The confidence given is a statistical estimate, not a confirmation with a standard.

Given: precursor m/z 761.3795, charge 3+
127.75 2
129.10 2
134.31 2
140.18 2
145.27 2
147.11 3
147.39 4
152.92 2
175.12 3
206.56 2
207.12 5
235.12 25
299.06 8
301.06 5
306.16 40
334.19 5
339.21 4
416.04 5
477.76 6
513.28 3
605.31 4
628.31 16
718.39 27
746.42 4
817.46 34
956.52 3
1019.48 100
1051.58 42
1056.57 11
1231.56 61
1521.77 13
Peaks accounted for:
175.12 y1
207.12 int(PH-CO)
235.12 int(PH)
306.16 y2
334.19 int(PHV)
477.76 y8++
513.28 b4
605.31 y5
628.31 b5
718.39 y6
817.46 y7
1019.48 b8
1051.58 y9
1231.56 b10
Proposed sequence: RQIDDYLDPDPHVLLADMR
Confidence: 0.99
PTMs: none
Calculated mass: 2281.1161 Da
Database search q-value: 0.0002
Neutral mass: 2281.117 Da

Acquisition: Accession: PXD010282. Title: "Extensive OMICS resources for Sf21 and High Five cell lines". Species listed for the study: Spodoptera frugiperda and Trichoplusia ni. The sample: strain: High Five; material: cells; extract: tryptic peptides, high pH reversed-phase prefractionated; method: MaxQuant Andromeda peak list, HCD FTMS. The proteins were cleaved with trypsin. Fragments with a clear isotope pattern were recalculated as singly charged ions.